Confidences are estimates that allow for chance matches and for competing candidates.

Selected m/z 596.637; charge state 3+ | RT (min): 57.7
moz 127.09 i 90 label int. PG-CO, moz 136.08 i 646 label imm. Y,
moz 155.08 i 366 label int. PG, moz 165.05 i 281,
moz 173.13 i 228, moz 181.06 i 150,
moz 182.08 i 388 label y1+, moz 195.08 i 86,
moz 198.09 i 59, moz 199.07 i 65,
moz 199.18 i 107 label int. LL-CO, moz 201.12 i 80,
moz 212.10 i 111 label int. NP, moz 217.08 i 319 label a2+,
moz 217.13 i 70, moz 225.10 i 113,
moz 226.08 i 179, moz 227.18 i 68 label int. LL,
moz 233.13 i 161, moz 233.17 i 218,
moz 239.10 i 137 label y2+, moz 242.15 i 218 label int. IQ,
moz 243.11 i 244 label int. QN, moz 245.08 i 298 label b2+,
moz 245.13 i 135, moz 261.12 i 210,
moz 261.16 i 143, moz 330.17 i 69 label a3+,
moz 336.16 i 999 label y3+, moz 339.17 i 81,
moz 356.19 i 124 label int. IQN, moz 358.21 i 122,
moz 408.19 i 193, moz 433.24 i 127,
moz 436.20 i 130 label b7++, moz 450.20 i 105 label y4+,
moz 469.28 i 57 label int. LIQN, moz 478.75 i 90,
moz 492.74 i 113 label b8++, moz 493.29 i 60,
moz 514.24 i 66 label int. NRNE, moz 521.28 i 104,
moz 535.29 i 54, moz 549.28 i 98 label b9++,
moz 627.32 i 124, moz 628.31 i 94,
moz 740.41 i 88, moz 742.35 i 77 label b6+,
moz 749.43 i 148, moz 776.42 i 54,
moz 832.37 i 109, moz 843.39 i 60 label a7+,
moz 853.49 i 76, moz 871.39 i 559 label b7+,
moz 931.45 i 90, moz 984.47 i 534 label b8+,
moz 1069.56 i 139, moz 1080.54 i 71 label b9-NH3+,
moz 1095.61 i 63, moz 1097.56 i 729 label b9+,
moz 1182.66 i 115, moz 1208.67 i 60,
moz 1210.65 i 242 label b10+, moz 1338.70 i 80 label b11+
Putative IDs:
  DEINRNELLIQNPGY (confidence 0.99)
Modified residues: none; Chemical formula: C77H122N22O27; Share of listed intensity explained: 63%; Bond coverage: 10 of 14; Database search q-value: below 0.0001; Stretches of unproven order: D1-E2, I3-N6

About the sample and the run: The sample was obtained from Maribacter sp. MAR_2009_72. Experimental condition: strain: MAR_2009_72 (DSM 29384); material: cells; medium: HaHa_100V with 0.3 g/L casamino acids; treatment: galactose; dose: 2 g/L; time: harvest at OD600 0.25. Proteolytic enzyme: trypsin. Acquisition details: instrument Q Exactive HF, fragmentation HCD.